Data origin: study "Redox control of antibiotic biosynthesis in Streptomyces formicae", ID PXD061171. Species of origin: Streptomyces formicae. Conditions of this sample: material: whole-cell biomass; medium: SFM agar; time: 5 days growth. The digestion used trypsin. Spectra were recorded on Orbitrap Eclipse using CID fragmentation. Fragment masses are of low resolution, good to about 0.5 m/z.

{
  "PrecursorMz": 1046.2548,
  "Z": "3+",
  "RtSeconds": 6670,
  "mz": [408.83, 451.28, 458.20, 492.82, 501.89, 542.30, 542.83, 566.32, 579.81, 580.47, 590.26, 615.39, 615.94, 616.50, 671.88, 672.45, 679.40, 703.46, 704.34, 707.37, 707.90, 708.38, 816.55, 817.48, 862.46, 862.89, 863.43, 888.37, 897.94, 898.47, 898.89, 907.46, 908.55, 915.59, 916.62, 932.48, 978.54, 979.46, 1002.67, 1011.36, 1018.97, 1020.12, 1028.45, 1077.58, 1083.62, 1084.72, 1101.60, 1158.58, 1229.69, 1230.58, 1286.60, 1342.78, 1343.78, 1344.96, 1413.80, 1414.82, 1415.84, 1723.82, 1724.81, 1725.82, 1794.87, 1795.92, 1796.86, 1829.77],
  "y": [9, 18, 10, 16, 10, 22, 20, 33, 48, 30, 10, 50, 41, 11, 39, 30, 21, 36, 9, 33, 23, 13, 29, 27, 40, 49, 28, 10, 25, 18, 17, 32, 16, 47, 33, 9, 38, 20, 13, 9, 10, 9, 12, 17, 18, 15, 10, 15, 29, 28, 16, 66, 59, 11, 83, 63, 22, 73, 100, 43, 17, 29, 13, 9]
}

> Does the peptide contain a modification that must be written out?
Yes, this peptide carries a TMTpro tag on the N-terminus, oxidation on M14, carbamidomethylation on C15 and a TMTpro tag on K24.

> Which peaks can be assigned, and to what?
| m/z | ion |
|---|---|
| 451.28 | y1+ |
| 566.32 | y2+ |
| 679.40 | y3+ |
| 907.46 | y5+ |
| 978.54 | y6+ |
| 1077.58 | y7+ |
| 1723.82 | y12+ |
| 862.89 | y12++ |
| 1794.87 | y13+ |
| 897.94 | y13++ |
| 1018.97 | y16++ |
| 590.26 | b3+ |
| 703.46 | b4+ |
| 816.55 | b5+ |
| 408.83 | b5++ |
| 915.59 | b6+ |
| 1002.67 | b7+ |
| 501.89 | b7++ |
| 1101.60 | b8+ |
| 1158.58 | b9+ |
| 579.81 | b9++ |
| 1229.69 | b10+ |
| 615.39 | b10++ |
| 1342.78 | b11+ |
| 671.88 | b11++ |
| 1413.80 | b12+ |
| 707.37 | b12++ |
| 1286.60 | b22++ |
| 1083.62 | b8-H2O+ |
| 704.34 | b4+ isotope |
| 908.55 | y5+ isotope |
| 916.62 | b6+ isotope |
| 979.46 | y6+ isotope |
| 1084.72 | b8-H2O+ isotope |
| 1230.58 | b10+ isotope |
| 1414.82 | b12+ isotope |

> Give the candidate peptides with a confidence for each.
[+304.2071]-ADVLLVSVGALAPM[+15.9949]C[+57.0215]LEVADLLDK[+304.2071]
Confidence: very high

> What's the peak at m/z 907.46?
m/z 907.46 is assigned as y5+, that is, the last 5 residues (DLLDK), charge 1+.

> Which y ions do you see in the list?
y1, y2, y3, y5, y6, y7, y12, y13 and y16.

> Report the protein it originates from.
1-deoxy-D-xylulose-5-phosphate synthase (dxs, A0A291QIA1), residues 501 to 524.